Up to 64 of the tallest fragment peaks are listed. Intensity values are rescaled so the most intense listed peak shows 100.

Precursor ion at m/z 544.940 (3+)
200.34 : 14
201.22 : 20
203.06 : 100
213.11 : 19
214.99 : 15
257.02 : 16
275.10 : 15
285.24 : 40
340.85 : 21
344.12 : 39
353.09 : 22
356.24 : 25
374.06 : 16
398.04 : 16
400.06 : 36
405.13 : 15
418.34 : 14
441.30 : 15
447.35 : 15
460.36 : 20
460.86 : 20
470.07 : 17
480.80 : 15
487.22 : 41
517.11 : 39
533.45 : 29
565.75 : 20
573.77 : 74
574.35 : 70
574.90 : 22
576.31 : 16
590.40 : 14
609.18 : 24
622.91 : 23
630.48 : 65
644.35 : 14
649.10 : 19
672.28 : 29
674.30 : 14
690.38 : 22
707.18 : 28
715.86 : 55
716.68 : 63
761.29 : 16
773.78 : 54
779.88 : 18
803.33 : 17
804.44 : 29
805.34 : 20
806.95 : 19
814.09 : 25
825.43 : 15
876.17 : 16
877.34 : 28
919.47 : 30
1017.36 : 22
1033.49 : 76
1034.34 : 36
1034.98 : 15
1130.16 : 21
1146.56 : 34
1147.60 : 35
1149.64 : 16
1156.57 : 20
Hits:
* SDGNILDDLNEATKK (prob. 0.99)
PTMs: none; Molecular formula: C67H113N19O28; Bonds covered: 10 of 14; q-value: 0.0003; From protein: Protein COLD-REGULATED 15B, chloroplastic (COR15B, Q9SIN5); Observed mass: 1631.798 Da; Stretches of unproven order: G3-N4, A12-T13
Peak annotations:
b2 203.06
y2 275.10
b4 374.06
y4 447.35
b5 487.22
y9^2 517.11
y10^2 573.77
y5 576.31
y11^2 630.48
y6-18 672.28
y6 690.38
y13^2 715.86
y14^2 773.78
y7 803.33
y9 1033.49
y9+i 1034.34
y10 1146.56

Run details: Source species: Arabidopsis thaliana. Sample details: genotype: DCS5 overexpression (YFP tag); treatment: immunoprecipitation bait DCS5 (YFP tag). Protein cleavage by trypsin. Acquired on Orbitrap Fusion with HCD. MS2 resolution: low (0.5 m/z tolerance).